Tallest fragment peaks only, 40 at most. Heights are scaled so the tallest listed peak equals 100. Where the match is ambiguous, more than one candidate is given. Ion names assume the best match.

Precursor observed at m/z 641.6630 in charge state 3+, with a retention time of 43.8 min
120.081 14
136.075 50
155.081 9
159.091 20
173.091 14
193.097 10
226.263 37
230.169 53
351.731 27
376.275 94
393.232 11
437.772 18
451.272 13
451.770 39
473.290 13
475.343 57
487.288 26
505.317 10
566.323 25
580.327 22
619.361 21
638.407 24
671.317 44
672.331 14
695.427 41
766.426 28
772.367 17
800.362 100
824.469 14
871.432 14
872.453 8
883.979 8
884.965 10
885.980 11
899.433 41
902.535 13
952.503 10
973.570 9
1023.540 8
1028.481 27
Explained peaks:
ion	m/z
y1 +K[TMT6plex]	376.275
y2 +V	475.343
y3 +Y	638.407
y4 +G	695.427
y5 +E	824.469
b1 +[TMT6plex]-Y	393.232
b3 +YD	671.317
b4 +E	800.362
b5 +V	899.433
b6 +E	1028.481
a4	772.367
a5	871.432
Imm-Y	136.075
intact tag	230.169
Top hit: [TMT6plex]-YYDEVEAEGYVK[TMT6plex]
ID confidence: 0.99
Modified residues: a TMT 6/10/11-plex tag on the N-terminus and a TMT 6/10/11-plex tag on K12
Formula: C83[13C]8H133N15[15N]2O28
Calculated mass: 1921.9715 Da
Mass error: -2.3 ppm
Bond coverage: 10 of 11
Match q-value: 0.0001
From protein: Ubiquitin carboxyl-terminal hydrolase 11 (USP11, P51784)
Location: 755-766
Species: Homo sapiens
Order not shown by the fragments: Y2-D3

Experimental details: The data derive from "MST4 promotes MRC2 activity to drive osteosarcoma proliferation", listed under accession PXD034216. Organism(s): Homo sapiens. Digestion enzyme: trypsin. MS2 spectra: HCD, acquired on Orbitrap Fusion.